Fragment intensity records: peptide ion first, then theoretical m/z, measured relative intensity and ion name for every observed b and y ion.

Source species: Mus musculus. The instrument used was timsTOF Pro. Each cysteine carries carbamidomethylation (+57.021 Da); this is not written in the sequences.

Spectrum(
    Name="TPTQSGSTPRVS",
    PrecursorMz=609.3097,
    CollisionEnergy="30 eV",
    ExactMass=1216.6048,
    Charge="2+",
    masses=np.array([300.155, 428.214, 458.272, 515.246, 646.352, 659.299, 703.373, 760.347, 790.405, 918.464, 1019.512]),
    heights=np.array([51.2, 50.0, 89.6, 58.2, 55.8, 44.2, 96.5, 52.3, 100.0, 50.0, 98.8]),
    assignment=["b3+", "b4+", "y4+", "b5+", "y6+", "b7+", "y7+", "b8+", "y8+", "y9+", "y10+"]
)

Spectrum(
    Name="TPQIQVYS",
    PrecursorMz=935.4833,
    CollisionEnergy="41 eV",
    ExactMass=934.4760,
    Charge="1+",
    masses=np.array([327.166, 440.250, 496.240, 568.309, 609.324, 667.377, 737.383, 830.441, 834.436]),
    heights=np.array([10.3, 31.6, 14.6, 41.4, 8.5, 100.0, 22.4, 54.2, 10.5]),
    assignment=["b3+", "b4+", "y4+", "b5+", "y5+", "b6+", "y6+", "b7+", "y7+"]
)

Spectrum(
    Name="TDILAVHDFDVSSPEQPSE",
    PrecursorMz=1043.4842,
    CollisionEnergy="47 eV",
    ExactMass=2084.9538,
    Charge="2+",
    masses=np.array([332.145, 460.204, 686.299, 750.414, 773.331, 860.363, 865.441, 959.432, 1012.510, 1074.459]),
    heights=np.array([100.0, 56.1, 95.0, 14.4, 50.3, 45.3, 28.8, 36.0, 7.9, 30.2]),
    assignment=["y3+", "y4+", "y6+", "b7+", "y7+", "y8+", "b8+", "y9+", "b9+", "y10+"]
)

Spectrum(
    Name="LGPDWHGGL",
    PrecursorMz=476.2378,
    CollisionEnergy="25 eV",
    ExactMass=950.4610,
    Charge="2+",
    masses=np.array([383.193, 383.204, 569.272, 569.283, 684.310, 706.331, 763.352, 781.363, 820.374, 838.384]),
    heights=np.array([24.5, 24.1, 15.5, 37.1, 35.3, 21.2, 27.7, 33.4, 17.6, 100.0]),
    assignment=["b4+", "y4+", "b5+", "y5+", "y6+", "b6+", "b7+", "y7+", "b8+", "y8+"]
)

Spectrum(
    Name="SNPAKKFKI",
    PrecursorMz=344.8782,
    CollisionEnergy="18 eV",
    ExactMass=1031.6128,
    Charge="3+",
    masses=np.array([299.135, 367.750, 407.265, 416.276, 473.298, 535.360, 663.455, 734.492, 831.545]),
    heights=np.array([27.4, 55.4, 37.7, 100.0, 38.3, 32.6, 44.0, 29.7, 14.9]),
    assignment=["b3+", "y6++", "y3+", "y7++", "y8++", "y4+", "y5+", "y6+", "y7+"]
)

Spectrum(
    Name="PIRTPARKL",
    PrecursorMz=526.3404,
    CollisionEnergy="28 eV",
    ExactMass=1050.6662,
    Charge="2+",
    masses=np.array([367.245, 468.293, 487.335, 565.346, 584.388, 636.383, 685.436, 792.484, 841.537]),
    heights=np.array([67.0, 20.6, 59.8, 51.6, 100.0, 44.3, 60.8, 56.7, 32.0]),
    assignment=["b3+", "b4+", "y4+", "b5+", "y5+", "b6+", "y6+", "b7+", "y7+"]
)

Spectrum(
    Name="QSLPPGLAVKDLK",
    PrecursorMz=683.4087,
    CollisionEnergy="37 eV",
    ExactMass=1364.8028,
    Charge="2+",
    masses=np.array([329.182, 375.224, 426.235, 503.319, 523.287, 602.387, 673.424, 693.393, 786.508, 843.530, 863.499, 940.583, 1037.635]),
    heights=np.array([82.8, 35.4, 93.9, 87.9, 29.3, 20.7, 58.6, 28.4, 73.3, 22.4, 52.6, 100.0, 44.0]),
    assignment=["b3+", "y3+", "b4+", "y4+", "b5+", "y5+", "y6+", "b7+", "y7+", "y8+", "b9+", "y9+", "y10+"]
)

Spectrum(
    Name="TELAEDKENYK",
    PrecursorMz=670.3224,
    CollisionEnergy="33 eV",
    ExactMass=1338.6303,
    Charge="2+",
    masses=np.array([310.176, 344.182, 415.219, 424.219, 544.261, 553.262, 659.288, 681.357, 796.384, 916.426, 925.426, 996.463, 1030.469]),
    heights=np.array([36.1, 41.0, 9.0, 32.8, 42.6, 27.9, 46.7, 17.2, 50.0, 41.0, 36.1, 100.0, 17.2]),
    assignment=["y2+", "b3+", "b4+", "y3+", "b5+", "y4+", "b6+", "y5+", "y6+", "b8+", "y7+", "y8+", "b9+"]
)

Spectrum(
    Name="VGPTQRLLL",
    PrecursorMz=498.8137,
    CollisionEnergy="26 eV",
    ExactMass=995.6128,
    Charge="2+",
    masses=np.array([355.198, 358.270, 483.256, 514.371, 639.357, 642.430, 743.477, 752.441, 840.530, 865.525, 897.552]),
    heights=np.array([25.7, 14.6, 18.6, 37.6, 21.7, 67.7, 100.0, 22.6, 39.4, 10.2, 99.6]),
    assignment=["b4+", "y3+", "b5+", "y4+", "b6+", "y5+", "y6+", "b7+", "y7+", "b8+", "y8+"]
)